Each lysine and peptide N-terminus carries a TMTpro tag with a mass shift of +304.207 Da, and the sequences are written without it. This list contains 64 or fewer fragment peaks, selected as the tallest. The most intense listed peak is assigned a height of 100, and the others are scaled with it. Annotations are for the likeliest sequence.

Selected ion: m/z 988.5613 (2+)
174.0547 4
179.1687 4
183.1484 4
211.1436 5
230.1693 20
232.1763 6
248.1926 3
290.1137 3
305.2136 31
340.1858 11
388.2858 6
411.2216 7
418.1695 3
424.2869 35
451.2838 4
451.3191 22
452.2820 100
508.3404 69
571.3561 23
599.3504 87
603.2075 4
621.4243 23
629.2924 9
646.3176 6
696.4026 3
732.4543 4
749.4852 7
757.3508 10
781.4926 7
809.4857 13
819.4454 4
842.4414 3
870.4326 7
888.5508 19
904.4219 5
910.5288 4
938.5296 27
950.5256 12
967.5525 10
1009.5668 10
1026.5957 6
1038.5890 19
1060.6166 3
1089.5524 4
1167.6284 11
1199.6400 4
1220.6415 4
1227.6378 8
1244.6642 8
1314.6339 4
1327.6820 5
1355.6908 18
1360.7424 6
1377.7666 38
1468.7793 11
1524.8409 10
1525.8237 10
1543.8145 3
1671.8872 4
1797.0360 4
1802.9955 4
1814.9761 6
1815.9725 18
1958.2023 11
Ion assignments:
y1 +K 451.3191
y2 +G 508.3404
y3 +I 621.4243
y4 +Q 749.4852
y5 +W(+31.99) 967.5525
y6 +A 1038.5890
y7 +E 1167.6284
y9 +PL 1377.7666
y10 +F 1524.8409
b1 +F 452.2820
b2 +F 599.3504
b3 +P 696.4026
b4 +L 809.4857
b5 +E 938.5296
b6 +A 1009.5668
b7 +W(+31.99) 1227.6378
b8 +Q 1355.6908
b9 +I 1468.7793
y4-NH3 732.4543
y5-NH3 950.5256
y9-NH3 1360.7424
a1 424.2869
a2 571.3561
a4 781.4926
a5 910.5288
a7 1199.6400
internal PL-CO 183.1484
internal PL 211.1436
internal AW(+31.99) 290.1137
internal PLE 340.1858
internal PLEA 411.2216
internal AW(+31.99)Q 418.1695
internal PLEAW(+31.99) 629.2924
internal PLEAW(+31.99)Q 757.3508
tag ion 305.2136
Proposed peptide: FFPLEAW(+31.99)QIGK
Confidence: 90%
Mods: dioxidation on W7; Theoretical neutral mass: 1975.1064 Da; Bond coverage: 10 of 10

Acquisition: The sample is from Mus musculus. Conditions of this sample: strain: C57BL/6J; genotype: wild type; mixed in run: ages 6, 15, 24 and 30 months. Enzyme: trypsin. Measurements were performed with Orbitrap Fusion Lumos as the instrument.